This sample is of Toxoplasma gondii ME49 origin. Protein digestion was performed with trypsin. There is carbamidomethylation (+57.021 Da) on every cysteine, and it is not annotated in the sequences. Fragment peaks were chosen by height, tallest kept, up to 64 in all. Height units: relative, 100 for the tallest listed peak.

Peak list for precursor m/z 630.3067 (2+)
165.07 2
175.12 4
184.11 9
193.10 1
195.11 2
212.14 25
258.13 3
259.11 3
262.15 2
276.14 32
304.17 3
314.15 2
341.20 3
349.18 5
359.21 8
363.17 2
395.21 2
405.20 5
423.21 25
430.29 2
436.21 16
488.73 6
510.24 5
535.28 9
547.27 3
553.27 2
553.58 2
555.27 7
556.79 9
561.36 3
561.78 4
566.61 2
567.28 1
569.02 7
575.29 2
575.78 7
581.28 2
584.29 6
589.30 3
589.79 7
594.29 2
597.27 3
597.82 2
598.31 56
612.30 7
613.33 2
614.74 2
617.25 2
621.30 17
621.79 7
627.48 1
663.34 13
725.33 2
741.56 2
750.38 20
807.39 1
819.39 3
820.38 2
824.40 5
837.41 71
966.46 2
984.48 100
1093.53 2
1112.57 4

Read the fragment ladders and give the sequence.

For precursor m/z 630.3067 and charge 2+: neutral mass 1258.599 Da.

Start at 19.018 (water plus a proton) and follow the y series from the C-terminus:
y1 175.12: +156.10 = R
y2 262.15: +87.03 = S
y3 349.18: +87.03 = S
y4 436.21: +87.03 = S
y5 535.28: +99.07 = V
y6 663.34: +128.06 = Q
y7 750.38: +87.04 = S
y8 837.41: +87.03 = S
y9 984.48: +147.07 = F
y10 1112.57: +128.09 = K
Gap from the last y ion to MH+: 147.04 = M(+15.99)

The b ladder begins at 1.007 (a proton) and is read from the N-terminus:
b2 276.14: +275.13 = perhaps F + Q, or K + M(+15.99) (order unknown)
b3 423.21: +147.07 = F
b4 510.24: +87.03 = S
b5 597.27: +87.03 = S
b6 725.33: +128.06 = Q
b7 824.40: +99.07 = V

Peptide: M[Oxidation]KFSSQVSSSR | calculated mass: 1258.598 Da.

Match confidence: almost certain, 99%
Explained peaks:
| m/z | ion |
|---|---|
| 175.12 | y1 |
| 212.14 | b2-CH4SO |
| 258.13 | b2-H2O |
| 259.11 | b2-NH3 |
| 262.15 | y2 |
| 276.14 | b2 |
| 349.18 | y3 |
| 359.21 | b3-CH4SO |
| 363.17 | b6++ |
| 395.21 | a3 |
| 405.20 | b3-H2O |
| 423.21 | b3 |
| 436.21 | y4 |
| 510.24 | b4 |
| 535.28 | y5 |
| 556.79 | y10++ |
| 597.27 | b5 |
| 598.31 | p-CH4SO++ |
| 621.30 | p-H2O++ |
| 621.79 | p-NH3++ |
| 663.34 | y6 |
| 725.33 | b6 |
| 750.38 | y7 |
| 819.39 | y8-H2O |
| 820.38 | y8-NH3 |
| 824.40 | b7 |
| 837.41 | y8 |
| 966.46 | y9-H2O |
| 984.48 | y9 |
| 1112.57 | y10 |